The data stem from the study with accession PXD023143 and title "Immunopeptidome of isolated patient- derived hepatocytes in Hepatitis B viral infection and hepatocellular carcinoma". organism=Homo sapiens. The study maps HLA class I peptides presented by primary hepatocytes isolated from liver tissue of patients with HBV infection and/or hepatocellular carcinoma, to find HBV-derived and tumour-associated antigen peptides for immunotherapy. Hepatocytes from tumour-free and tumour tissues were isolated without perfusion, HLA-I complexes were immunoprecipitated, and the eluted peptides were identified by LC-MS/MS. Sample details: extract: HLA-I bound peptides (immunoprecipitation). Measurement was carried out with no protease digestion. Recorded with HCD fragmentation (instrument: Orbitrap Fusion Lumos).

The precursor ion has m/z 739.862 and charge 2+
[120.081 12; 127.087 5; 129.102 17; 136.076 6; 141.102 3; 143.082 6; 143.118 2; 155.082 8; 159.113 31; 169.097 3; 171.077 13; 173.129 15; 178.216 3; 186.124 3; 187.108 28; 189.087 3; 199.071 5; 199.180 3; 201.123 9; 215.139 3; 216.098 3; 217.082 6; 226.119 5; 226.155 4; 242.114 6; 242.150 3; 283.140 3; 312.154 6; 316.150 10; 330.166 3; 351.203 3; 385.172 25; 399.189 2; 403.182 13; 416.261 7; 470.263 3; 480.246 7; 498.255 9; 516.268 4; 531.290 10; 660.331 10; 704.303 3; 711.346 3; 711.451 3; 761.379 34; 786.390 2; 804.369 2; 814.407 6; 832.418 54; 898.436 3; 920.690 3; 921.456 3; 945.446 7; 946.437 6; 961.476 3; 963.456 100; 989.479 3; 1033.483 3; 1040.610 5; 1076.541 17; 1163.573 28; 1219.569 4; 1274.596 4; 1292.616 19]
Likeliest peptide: SVESIMATEDRQL, probability 99%
PTMs: none
Chemical formula: C60H103N17O24S
Monoisotopic mass: 1477.7083 Da
Intensity explained: 75%
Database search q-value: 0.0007
Source protein: Carbamoyl-phosphate synthase [ammonia], mitochondrial (CPS1, P31327)
What each peak is: y3 (416.26), y4 (531.29), y5 (660.33), y6 (761.38), y7 (832.42), y8 (963.46), y9 (1076.54), y10 (1163.57), y11 (1292.62), b2 (187.11), b3 (316.15), b4 (403.18), b5 (516.27), b11 (1219.57), y2-H2O (242.15), y7-H2O (814.41), y8-H2O (945.45), y8-NH3 (946.44), y11-H2O (1274.60), b2-H2O (169.10), b4-H2O (385.17), b5-H2O (498.26), a2 (159.11), SI-CO internal (173.13), ES-CO internal (189.09), ES-H2O internal (199.07), SI internal (201.12), ES internal (217.08), ESI-H2O internal (312.15), ESI internal (330.17)